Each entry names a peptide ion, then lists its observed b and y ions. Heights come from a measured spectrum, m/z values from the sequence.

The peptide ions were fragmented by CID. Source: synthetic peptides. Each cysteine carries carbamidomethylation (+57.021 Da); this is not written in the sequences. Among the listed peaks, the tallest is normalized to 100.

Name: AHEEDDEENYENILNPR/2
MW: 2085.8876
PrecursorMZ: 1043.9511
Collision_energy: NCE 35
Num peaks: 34
338.15 13 b3
386.21 51 y3
467.19 11 b4
499.30 48 y4
509.77 2 y8^2+
582.22 24 b5
612.38 29 y5
681.24 1 b11^2+
697.24 41 b6
726.43 75 y6
810.86 1 y13^2+
826.28 35 b7
851.35 1 b14^2+
855.47 65 y7
939.90 5 y15^2+
955.33 55 b8
956.90 15 b16^2+
1008.43 34 y16^2+
1018.53 52 y8
1069.37 24 b9
1132.57 62 y9
1232.43 46 b10
1261.62 44 y10
1361.48 50 b11
1390.66 55 y11
1475.52 25 b12
1505.69 47 y12
1588.60 55 b13
1620.71 30 y13
1701.69 67 b14
1749.76 33 y14
1815.73 100 b15
1878.80 44 y15
1912.78 2 b16

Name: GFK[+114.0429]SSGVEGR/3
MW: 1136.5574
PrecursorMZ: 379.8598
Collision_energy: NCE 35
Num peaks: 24
175.12 3 y1
181.10 3 y3^2+
205.10 11 b2
224.12 2 b3^2+
230.63 8 y4^2+
232.14 21 y2
259.14 7 y5^2+
267.64 1 b4^2+
302.66 14 y6^2+
311.15 8 b5^2+
339.66 6 b6^2+
346.17 16 y7^2+
361.18 100 y3
389.20 6 b7^2+
447.24 12 b3
453.72 10 b8^2+
460.25 9 y4
467.24 54 y8^2+
517.27 19 y5
534.27 3 b4
604.30 2 y6
621.30 5 b5
678.32 9 b6
777.39 3 b7

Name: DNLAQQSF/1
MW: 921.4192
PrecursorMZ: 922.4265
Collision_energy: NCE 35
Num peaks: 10
343.16 19 b3
381.18 9 y3
414.20 18 b4
509.24 21 y4
542.26 37 b5
580.27 14 y5
670.32 75 b6
693.36 11 y6
757.35 100 b7
807.40 4 y7